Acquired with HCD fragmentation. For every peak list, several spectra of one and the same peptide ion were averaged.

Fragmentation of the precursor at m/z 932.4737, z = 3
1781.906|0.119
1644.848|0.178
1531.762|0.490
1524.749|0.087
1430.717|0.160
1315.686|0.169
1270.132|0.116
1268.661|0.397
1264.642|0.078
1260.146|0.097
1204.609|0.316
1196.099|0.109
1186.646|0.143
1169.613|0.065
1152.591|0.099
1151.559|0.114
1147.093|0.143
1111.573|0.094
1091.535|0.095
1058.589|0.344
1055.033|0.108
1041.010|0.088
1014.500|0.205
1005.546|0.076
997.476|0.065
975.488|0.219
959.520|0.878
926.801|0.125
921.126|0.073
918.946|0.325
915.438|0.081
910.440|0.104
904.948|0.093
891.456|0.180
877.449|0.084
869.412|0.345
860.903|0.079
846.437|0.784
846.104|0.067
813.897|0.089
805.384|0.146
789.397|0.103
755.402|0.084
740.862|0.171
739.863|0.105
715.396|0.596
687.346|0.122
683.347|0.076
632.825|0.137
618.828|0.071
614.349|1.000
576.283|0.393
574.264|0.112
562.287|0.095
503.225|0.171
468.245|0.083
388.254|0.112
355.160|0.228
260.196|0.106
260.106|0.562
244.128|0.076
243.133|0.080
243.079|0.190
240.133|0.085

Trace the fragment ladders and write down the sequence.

Given a precursor m/z of 932.4737 and a charge of 3+, the neutral mass equals 2794.399 Da.

y ladder as read from the C-terminus, with water plus a proton (19.018) as the base:
y2 260.196: +241.178 = a mass that would fit K + L/I
y3 388.254: +128.058 = Q
y5 614.349: +226.095 = a mass that would fit E + P
y6 715.396: +101.047 = T
y7 846.437: +131.041 = M
y8 959.520: +113.083 = L/I
y9 1058.589: +99.069 = V
y10 1186.646: +128.057 = Q
y11 1315.686: +129.040 = E
y12 1430.717: +115.031 = D
y13 1531.762: +101.045 = T
y14 1644.848: +113.086 = L/I
y15 1781.906: +137.058 = H
Final y -> MH+: 1013.50 = a gap that this step does not resolve

b series, N-terminal end first, starting from the mass of a proton (1.007):
b2 260.106: +259.099 = a mass that would fit C + R, or M + Q
b4 503.225: +243.119 = a mass that would fit D + K, or G + W, or R + S
b5 574.264: +71.039 = A
b6 687.346: +113.082 = L/I
b8 915.438: +228.092 = a mass that would fit D + L/I, or E + V, or M + P, or N + N
b9 1014.500: +99.062 = V
b10 1151.559: +137.059 = H
b11 1264.642: +113.083 = L/I

These steps get as far as [259.099 Da][243.119 Da]AL[228.092 Da]VHLTDEQVLMT[226.095 Da]Q[241.178 Da], leaving the gaps open. Leu and Ile weigh the same, so both are written L.

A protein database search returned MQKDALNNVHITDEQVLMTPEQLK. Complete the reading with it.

259.099 Da is MQ, whose residues add up to 259.099.
243.119 Da is KD, whose residues add up to 243.122.
228.092 Da is NN, whose residues add up to 228.086.
226.095 Da is PE, whose residues add up to 226.095.
241.178 Da is LK, whose residues add up to 241.179.
Total: 2794.399 Da calculated, 2794.399 Da from the precursor.

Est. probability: 0.99
Peak assignments:
243.079 b2-NH3
244.128 int. KD
260.106 b2
260.196 y2
355.160 int. PEQ
388.254 y3
468.245 int. PEQL
503.225 b4
574.264 b5
576.283 b10 2+
614.349 y5
632.825 b11 2+
683.347 b12 2+
687.346 b6
715.396 y6
740.862 b13 2+
805.384 b14 2+
846.104 y22 3+
846.437 y7
860.903 b15-NH3 2+
869.412 b15 2+
891.456 y15 2+
910.440 b16-NH3 2+
915.438 b8
918.946 b16 2+
926.801 precursor-NH3 3+
959.520 y8
975.488 b17 2+
997.476 b9-NH3
1014.500 b9
1041.010 b18 2+
1055.033 y18 2+
1058.589 y9
1091.535 b19 2+
1111.573 y19 2+
1147.093 y20 2+
1151.559 b10
1169.613 y10-NH3
1186.646 y10
1264.642 b11
1315.686 y11
1430.717 y12
1531.762 y13
1644.848 y14
1781.906 y15